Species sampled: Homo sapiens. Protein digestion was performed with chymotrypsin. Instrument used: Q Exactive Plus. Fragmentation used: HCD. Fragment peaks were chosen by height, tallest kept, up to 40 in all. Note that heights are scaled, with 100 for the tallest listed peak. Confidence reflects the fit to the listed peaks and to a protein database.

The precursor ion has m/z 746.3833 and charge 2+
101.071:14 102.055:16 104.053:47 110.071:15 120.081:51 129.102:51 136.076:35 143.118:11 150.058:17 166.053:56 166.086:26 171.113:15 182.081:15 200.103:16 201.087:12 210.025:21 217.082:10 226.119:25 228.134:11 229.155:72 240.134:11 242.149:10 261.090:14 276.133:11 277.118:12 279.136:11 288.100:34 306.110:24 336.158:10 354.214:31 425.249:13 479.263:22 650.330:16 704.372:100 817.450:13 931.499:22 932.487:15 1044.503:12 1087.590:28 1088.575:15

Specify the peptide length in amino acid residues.
Residue count: 15.

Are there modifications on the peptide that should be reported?
No modification to report.

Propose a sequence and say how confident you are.
SSMVGVNLPQKAGGF
Confidence: 99%

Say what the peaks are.
| m/z | ion |
|---|---|
| 704.372 | y7 |
| 120.081 | imm. F |
| 104.053 | imm. M |
| 288.100 | b3-H2O |
| 354.214 | internal PQK |
| 1087.590 | y11 |
| 166.086 | y1 |
| 306.110 | b3 |
| 931.499 | y9 |
| 479.263 | y5 |
| 101.071 | imm. Q |
| 425.249 | internal PQKA |
| 817.450 | y8 |